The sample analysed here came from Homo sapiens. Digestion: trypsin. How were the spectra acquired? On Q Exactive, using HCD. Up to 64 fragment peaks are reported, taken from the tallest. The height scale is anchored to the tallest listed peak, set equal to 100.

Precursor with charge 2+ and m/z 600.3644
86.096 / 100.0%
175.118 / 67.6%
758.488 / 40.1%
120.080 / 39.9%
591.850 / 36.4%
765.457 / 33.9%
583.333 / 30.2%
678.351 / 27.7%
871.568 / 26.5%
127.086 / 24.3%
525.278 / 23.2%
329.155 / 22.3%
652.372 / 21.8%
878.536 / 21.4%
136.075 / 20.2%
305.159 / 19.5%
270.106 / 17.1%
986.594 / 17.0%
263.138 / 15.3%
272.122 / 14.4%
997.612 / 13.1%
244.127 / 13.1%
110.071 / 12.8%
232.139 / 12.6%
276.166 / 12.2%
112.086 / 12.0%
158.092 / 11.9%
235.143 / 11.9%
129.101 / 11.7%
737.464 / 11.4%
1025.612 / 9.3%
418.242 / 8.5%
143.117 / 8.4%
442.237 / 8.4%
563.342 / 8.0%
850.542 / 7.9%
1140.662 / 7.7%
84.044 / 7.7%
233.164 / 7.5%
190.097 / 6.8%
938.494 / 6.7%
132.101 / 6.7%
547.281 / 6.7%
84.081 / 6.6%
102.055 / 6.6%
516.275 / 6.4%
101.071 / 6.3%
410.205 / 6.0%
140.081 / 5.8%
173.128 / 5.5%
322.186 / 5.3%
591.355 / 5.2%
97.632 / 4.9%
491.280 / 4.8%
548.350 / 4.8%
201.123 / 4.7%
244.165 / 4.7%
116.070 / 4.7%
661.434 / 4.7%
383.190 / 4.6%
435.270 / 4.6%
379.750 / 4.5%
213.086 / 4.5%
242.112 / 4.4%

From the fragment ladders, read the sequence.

Given a precursor m/z of 600.3644 and a charge of 2+, the neutral mass equals 1198.714 Da.

Reading from the C-terminal end, the y series starts at water plus a proton (19.018):
y1 175.118: +156.100 = R
y2 322.186: +147.068 = F
y3 435.270: +113.084 = L/I
y4 548.350: +113.080 = L/I
y5 661.434: +113.084 = L/I
y6 758.488: +97.054 = P
y7 871.568: +113.080 = L/I
y8 986.594: +115.026 = D
Gap from the last y ion to MH+: 213.13 = R with the terminal +57.02

b fragments, read from the N-terminus, starting with one proton (1.007):
b? 329.155: +328.148 = an open gap
b? 442.237: +113.082 = L/I
b? 652.372: +210.135 = possibly L/I + P (order not shown)
b? 765.457: +113.085 = L/I
b? 878.536: +113.079 = L/I
b? 1025.612: +147.076 = F
From the last b ion to the whole peptide (MH+, less water): 156.10 = R

The matching peptide is [Carbamidomethyl]-RDLPLLLFR; 1198.719 Da is its calculated mass. Note that the steps do not separate L from I.

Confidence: good, 85%
Fragment ions:
86.096  Imm-L/I
112.086  Imm-R-NH3
120.080  Imm-F
158.092  y1-NH3
175.118  y1
305.159  y2-NH3
322.186  y2
329.155  b2
379.750  y6++
418.242  y3-NH3
435.270  y3
442.237  b3
548.350  y4
591.355  precursor-H2O++
591.850  precursor-NH3++
652.372  b5
661.434  y5
737.464  a6
758.488  y6
765.457  b6
850.542  a7
871.568  y7
878.536  b7
986.594  y8
997.612  a8
1025.612  b8